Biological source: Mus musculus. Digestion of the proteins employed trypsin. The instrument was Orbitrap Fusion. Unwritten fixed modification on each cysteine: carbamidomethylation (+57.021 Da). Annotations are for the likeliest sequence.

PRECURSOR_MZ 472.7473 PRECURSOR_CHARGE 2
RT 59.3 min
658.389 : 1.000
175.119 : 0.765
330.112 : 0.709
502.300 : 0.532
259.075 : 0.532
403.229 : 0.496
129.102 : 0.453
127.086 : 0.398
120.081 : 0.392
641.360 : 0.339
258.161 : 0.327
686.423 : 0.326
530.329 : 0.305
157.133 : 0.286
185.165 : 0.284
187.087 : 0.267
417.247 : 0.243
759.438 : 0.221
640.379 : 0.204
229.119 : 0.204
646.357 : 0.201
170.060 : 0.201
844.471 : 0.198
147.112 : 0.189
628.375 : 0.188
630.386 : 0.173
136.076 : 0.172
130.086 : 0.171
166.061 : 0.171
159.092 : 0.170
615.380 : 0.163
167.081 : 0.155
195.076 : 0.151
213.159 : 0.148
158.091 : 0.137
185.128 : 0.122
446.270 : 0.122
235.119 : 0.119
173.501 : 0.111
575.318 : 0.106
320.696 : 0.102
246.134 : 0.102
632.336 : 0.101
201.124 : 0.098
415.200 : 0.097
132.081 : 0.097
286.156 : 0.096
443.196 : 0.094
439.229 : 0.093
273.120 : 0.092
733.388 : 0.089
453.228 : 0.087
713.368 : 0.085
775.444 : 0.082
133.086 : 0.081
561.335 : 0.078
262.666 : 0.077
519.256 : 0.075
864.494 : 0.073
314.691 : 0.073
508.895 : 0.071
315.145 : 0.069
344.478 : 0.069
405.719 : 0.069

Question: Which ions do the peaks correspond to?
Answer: {"175.119": "y1 +R", "403.229": "y3 +LD", "502.300": "y4 +V", "615.380": "y5 +L", "686.423": "y6 +A", "259.075": "b2 +(-17.03)-QM(+15.99)", "330.112": "b3 +A", "443.196": "b4 +L", "158.091": "y1-NH3", "273.120": "y2-NH3", "195.076": "b2-CH4SO", "415.200": "a4"}

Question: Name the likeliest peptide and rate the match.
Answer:
  (-17.03)-QM(+15.99)ALVLDR - high, 99%

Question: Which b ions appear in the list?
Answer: b2, b3 and b4.